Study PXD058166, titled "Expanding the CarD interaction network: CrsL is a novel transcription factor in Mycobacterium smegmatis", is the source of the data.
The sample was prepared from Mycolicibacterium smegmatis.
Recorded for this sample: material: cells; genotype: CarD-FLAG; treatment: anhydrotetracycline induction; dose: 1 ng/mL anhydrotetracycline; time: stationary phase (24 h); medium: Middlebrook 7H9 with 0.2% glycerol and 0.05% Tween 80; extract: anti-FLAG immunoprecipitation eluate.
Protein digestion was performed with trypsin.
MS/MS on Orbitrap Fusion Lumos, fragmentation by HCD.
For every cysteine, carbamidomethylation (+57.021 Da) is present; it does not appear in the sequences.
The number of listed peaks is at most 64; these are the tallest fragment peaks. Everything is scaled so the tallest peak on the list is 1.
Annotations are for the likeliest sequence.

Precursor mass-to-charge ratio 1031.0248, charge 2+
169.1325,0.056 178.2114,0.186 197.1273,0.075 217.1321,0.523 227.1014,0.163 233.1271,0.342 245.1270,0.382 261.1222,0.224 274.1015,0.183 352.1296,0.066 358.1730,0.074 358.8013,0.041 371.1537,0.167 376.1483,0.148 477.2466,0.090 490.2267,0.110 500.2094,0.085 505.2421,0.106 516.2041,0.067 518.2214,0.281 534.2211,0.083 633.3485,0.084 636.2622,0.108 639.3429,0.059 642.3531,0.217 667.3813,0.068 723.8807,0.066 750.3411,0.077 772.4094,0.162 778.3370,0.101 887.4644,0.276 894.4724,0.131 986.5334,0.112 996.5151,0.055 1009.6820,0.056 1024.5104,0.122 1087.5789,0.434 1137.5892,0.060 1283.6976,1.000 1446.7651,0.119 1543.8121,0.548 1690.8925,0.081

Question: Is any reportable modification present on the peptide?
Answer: No.

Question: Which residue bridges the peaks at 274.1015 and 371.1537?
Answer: They sit 97.0522 apart, and that matches proline (P) (residue mass 97.0528).

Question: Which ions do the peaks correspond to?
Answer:
y5	667.3813
y7 +GY	887.4644
y8 +V	986.5334
y9 +T	1087.5789
y11 +PV	1283.6976
y11^2+	642.3531
y12 +Y	1446.7651
y12^2+	723.8807
y13 +P	1543.8121
y13^2+	772.4094
y14 +F	1690.8925
y15^2+ +P	894.4724
b3 +SGE	274.1015
b4 +P	371.1537
b5 +F	518.2214
b7 +PY	778.3370
y11-H2O^2+	633.3485
b5-H2O	500.2094
a5	490.2267
a7	750.3411
internal-PV-CO	169.1325
internal-PV	197.1273
internal-PF-CO	217.1321
internal-EP	227.1014
internal-PY-CO	233.1271
internal-PF	245.1270
internal-PY	261.1222
internal-GYM	352.1296
internal-PYP	358.1730
internal-PFPY	505.2421

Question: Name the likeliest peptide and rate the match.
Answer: SGEPFPYPVTVGYMYILK
Match probability: 0.99